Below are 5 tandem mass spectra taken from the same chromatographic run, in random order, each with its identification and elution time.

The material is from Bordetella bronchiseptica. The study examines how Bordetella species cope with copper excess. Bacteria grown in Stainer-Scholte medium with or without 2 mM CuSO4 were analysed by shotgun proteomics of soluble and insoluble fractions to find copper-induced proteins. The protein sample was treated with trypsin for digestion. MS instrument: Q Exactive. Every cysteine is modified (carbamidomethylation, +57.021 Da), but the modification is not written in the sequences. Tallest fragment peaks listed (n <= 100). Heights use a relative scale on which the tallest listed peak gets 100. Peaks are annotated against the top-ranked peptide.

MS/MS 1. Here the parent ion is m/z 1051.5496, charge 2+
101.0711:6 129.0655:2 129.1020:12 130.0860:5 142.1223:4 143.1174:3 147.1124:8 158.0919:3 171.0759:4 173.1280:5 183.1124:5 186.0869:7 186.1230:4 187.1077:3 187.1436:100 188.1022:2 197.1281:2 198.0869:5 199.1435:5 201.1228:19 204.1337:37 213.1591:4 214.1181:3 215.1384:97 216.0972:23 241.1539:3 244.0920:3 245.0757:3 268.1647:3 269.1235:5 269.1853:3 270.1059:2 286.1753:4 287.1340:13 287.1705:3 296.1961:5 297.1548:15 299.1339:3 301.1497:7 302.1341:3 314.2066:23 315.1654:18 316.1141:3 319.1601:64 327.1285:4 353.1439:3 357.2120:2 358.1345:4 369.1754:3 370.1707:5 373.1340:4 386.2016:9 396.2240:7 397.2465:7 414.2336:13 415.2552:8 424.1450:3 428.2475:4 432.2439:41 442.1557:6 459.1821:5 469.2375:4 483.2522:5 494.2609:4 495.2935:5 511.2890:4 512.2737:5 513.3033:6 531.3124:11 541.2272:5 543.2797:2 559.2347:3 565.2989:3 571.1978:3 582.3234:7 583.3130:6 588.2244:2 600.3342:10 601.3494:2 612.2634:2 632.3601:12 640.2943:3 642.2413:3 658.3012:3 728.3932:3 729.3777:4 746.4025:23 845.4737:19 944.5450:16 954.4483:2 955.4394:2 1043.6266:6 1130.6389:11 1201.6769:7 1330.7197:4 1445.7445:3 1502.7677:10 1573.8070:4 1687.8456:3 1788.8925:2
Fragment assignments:
* 147.1124 = y1
* 204.1337 = y2
* 319.1601 = y3
* 432.2439 = y4
* 531.3124 = y5
* 632.3601 = y6
* 746.4025 = y7
* 845.4737 = y8
* 944.5450 = y9
* 1130.6389 = y11
* 1201.6769 = y12
* 1330.7197 = y13
* 1445.7445 = y14
* 1502.7677 = y15
* 1573.8070 = y16
* 1687.8456 = y17
* 1788.8925 = y18
* 215.1384 = b2
* 314.2066 = b3
* 415.2552 = b4
* 600.3342 = b6
* 129.1020 = y1-H2O
* 130.0860 = y1-NH3
* 186.1230 = y2-H2O
* 187.1077 = y2-NH3
* 301.1497 = y3-H2O
* 302.1341 = y3-NH3
* 414.2336 = y4-H2O
* 728.3932 = y7-H2O
* 729.3777 = y7-NH3
* 513.3033 = y10-H2O(2+)
* 197.1281 = b2-H2O
* 296.1961 = b3-H2O
* 397.2465 = b4-H2O
* 511.2890 = b5-H2O
* 512.2737 = b5-NH3
* 582.3234 = b6-H2O
* 583.3130 = b6-NH3
* 954.4483 = b10-H2O
* 955.4394 = b10-NH3
* 187.1436 = a2
* 101.0711 = internal AG-CO
* 129.0655 = internal AG
* 158.0919 = internal NA-CO
* 173.1280 = internal VT-CO
* 183.1124 = internal VT-H2O
* 186.0869 = internal NA
* 188.1022 = internal TN-CO
* 198.0869 = internal TN-H2O
* 199.1435 = internal VV
* 201.1228 = internal VT
* 213.1591 = internal IV
* 214.1181 = internal VN
* 216.0972 = internal TN
* 244.0920 = internal AGD
* 245.0757 = internal DE
* 268.1647 = internal SVV-H2O
* 269.1235 = internal TNA-H2O
* 286.1753 = internal SVV
* 287.1340 = internal TNA
* 297.1548 = internal VTN-H2O
* 315.1654 = internal VTN
* 316.1141 = internal DEA
* 357.2120 = internal ASVV
* 358.1345 = internal NAGD
* 373.1340 = internal AGDE
* 386.2016 = internal VTNA
* 428.2475 = internal IVTN
Sequence: TIVTNAGDEASVVVNTVLN(deam)GK
Estimated confidence: 0.99
Recorded at 186.9 min

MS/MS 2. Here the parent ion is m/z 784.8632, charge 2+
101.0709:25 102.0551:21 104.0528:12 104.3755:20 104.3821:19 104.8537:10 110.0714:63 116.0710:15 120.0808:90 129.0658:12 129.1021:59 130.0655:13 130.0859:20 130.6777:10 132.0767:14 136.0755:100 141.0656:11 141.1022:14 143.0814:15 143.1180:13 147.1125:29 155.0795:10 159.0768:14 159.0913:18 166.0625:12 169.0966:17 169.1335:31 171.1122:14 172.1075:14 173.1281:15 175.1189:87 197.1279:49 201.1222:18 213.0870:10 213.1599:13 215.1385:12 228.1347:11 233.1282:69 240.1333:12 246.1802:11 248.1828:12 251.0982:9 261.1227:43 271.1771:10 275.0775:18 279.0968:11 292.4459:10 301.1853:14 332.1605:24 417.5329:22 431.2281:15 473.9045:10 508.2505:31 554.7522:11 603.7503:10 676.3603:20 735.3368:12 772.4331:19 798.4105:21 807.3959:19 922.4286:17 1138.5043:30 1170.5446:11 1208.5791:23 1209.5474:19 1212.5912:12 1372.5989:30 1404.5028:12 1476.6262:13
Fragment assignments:
* 175.1189 = y1
* 508.2505 = y4
* 807.3959 = y7
* 922.4286 = y8
* 1138.5043 = y10
* 1209.5474 = y11
* 1372.5989 = y12
* 735.3368 = y13(2+)
* 197.1279 = b2
* 431.2281 = b4
* 169.1335 = a2
* 332.1605 = internal PYA
* 120.0808 = Imm-F
* 136.0755 = Imm-Y
Sequence: VPYASQ(deam)DAIDFADR
Estimated confidence: 0.98
Recorded at 158.2 min

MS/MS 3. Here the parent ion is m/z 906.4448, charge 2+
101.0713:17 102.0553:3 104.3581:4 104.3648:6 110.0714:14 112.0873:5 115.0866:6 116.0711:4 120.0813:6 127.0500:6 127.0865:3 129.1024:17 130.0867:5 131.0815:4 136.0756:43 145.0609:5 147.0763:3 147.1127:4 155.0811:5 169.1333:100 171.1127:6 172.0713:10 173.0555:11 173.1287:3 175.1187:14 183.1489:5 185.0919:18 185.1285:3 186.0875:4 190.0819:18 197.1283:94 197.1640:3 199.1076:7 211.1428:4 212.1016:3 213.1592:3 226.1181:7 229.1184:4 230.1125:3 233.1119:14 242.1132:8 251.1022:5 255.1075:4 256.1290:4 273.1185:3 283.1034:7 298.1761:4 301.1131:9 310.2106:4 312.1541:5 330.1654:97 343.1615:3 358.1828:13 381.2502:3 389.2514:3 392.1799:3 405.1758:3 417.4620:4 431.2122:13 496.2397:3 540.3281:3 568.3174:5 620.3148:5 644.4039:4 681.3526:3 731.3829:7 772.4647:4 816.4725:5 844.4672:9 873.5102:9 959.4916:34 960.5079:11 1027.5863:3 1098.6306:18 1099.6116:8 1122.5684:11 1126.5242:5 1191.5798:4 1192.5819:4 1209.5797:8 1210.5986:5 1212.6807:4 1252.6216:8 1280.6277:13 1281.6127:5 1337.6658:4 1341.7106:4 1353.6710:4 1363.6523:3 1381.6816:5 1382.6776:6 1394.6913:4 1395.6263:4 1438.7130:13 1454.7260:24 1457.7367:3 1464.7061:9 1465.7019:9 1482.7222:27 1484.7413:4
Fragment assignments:
* 233.1119 = y2
* 330.1654 = y3
* 431.2122 = y4
* 358.1828 = b3
* 568.3174 = b5
* 731.3829 = b6
* 844.4672 = b7
* 959.4916 = b8
* 1122.5684 = b9
* 1209.5797 = b10
* 1280.6277 = b11
* 1381.6816 = b12
* 1482.7222 = b13
* 312.1541 = y3-H2O
* 1191.5798 = b10-H2O
* 1363.6523 = b12-H2O
* 1464.7061 = b13-H2O
* 1465.7019 = b13-NH3
* 540.3281 = a5
* 816.4725 = a7
* 1353.6710 = a12
* 1454.7260 = a13
* 298.1761 = internal TPV
* 392.1799 = internal YLD
* 112.0873 = Imm-R-NH3
* 136.0756 = Imm-Y
* 1192.5819 = b10-H2O iso1
* 1382.6776 = b12 iso1
Sequence: SNRPIYLDYSATTPVD
Estimated confidence: 0.99
Recorded at 164.5 min

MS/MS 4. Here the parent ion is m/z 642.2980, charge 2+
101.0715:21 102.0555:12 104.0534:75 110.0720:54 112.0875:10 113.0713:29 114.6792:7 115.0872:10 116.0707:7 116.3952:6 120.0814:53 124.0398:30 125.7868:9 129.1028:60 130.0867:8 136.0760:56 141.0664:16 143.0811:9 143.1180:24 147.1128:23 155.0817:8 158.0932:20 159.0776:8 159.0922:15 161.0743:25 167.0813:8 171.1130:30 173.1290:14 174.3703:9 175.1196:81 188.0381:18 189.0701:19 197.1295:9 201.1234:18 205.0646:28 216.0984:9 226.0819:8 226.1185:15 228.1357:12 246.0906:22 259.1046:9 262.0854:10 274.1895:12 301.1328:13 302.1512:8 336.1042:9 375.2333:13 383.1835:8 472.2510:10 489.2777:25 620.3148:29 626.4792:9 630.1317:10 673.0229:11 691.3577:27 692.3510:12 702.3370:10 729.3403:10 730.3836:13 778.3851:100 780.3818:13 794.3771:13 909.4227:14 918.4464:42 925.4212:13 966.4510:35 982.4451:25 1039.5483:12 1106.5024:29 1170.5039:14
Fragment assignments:
* 175.1196 = y1
* 274.1895 = y2
* 375.2333 = y3
* 489.2777 = y4
* 620.3148 = y5
* 691.3577 = y6
* 778.3851 = y7
* 925.4212 = y8
* 982.4451 = y9
* 1170.5039 = y11
* 171.1130 = b2
* 302.1512 = b3
* 158.0932 = y1-NH3
* 472.2510 = y4-NH3
* 918.4464 = y9-CH4SO
* 1106.5024 = y11-CH4SO
* 143.1180 = a2
* 246.0906 = internal GMG
* 336.1042 = internal MGM(ox)
* 104.0534 = Imm-M
* 112.0875 = Imm-R-NH3
Sequence: IGMGM(ox)SAMNTVR
Estimated confidence: 0.95
Recorded at 95.9 min

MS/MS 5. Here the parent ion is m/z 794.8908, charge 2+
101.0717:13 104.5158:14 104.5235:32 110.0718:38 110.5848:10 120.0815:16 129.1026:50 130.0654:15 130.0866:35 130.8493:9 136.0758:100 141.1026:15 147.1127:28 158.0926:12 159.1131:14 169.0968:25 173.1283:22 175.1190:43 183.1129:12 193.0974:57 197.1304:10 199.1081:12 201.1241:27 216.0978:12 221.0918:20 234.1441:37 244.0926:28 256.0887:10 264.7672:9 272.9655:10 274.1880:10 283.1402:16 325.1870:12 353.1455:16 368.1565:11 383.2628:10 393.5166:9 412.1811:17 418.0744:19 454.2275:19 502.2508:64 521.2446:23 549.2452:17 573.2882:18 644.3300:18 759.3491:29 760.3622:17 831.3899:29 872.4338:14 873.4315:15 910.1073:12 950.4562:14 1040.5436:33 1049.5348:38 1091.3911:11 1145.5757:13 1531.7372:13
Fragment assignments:
* 147.1127 = y1
* 234.1441 = y2
* 454.2275 = y4
* 1040.5436 = y9
* 169.0968 = b2
* 283.1402 = b3
* 412.1811 = b4
* 549.2452 = b5
* 873.4315 = b8
* 129.1026 = y1-H2O
* 130.0866 = y1-NH3
* 141.1026 = a2
* 521.2446 = a5
* 325.1870 = internal PLN
* 110.0718 = Imm-H
* 136.0758 = Imm-Y
Sequence: PANEHPLNVYGYSK
Estimated confidence: 0.99
Recorded at 84.1 min